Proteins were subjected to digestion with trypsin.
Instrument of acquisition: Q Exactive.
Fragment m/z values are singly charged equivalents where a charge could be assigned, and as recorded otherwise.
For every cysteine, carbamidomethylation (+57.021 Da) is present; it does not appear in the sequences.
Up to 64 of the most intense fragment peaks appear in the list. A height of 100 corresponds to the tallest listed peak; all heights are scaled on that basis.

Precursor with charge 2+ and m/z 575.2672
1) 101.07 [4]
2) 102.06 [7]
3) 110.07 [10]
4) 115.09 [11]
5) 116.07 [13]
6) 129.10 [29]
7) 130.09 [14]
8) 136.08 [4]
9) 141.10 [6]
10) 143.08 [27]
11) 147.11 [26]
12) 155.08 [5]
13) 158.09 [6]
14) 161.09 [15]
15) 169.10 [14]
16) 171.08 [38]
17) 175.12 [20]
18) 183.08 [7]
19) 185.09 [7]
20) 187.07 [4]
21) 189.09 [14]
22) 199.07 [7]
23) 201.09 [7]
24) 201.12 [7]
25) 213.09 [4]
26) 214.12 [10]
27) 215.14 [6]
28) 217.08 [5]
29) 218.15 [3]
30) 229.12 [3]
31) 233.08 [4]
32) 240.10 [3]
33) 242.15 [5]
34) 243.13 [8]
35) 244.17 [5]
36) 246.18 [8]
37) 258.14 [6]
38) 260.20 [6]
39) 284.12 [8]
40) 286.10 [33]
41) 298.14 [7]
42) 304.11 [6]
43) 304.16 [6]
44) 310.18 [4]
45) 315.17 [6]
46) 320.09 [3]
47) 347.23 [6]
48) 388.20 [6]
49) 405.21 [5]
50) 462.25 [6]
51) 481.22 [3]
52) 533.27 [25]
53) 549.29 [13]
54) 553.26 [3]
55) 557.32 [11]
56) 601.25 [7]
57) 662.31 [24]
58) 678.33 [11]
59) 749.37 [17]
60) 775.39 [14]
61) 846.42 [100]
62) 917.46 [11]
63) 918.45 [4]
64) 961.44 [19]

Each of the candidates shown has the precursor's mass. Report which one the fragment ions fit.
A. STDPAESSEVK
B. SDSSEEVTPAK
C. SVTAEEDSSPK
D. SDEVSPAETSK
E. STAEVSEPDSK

STDPAESSEVK, candidate A. Matching b and y ions: 12 for A, 2 for B, 4 for C, 1 for D and 5 for E.

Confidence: 99%
Fragment annotation: 846.42: y8, 171.08: b2-H2O, 286.10: b3-H2O, 129.10: y1-H2O, 147.11: y1, 961.44: y9, 749.37: y7, 161.09: a2, 130.09: y1-NH3, 189.09: b2, 169.10: internal PA, 549.29: y5, 678.33: y6, 246.18: y2, 284.12: internal DPA, 185.09: internal DP-CO, 298.14: internal PAE, 183.08: internal AE-H2O, 201.09: internal AE, 201.12: internal EV-CO, 102.06: immonium E, 199.07: internal TD-H2O, 601.25: b6, 141.10: internal PA-CO, 304.11: b3, 462.25: y4, 217.08: internal TD, 213.09: internal DP, 229.12: internal EV, 481.22: y9++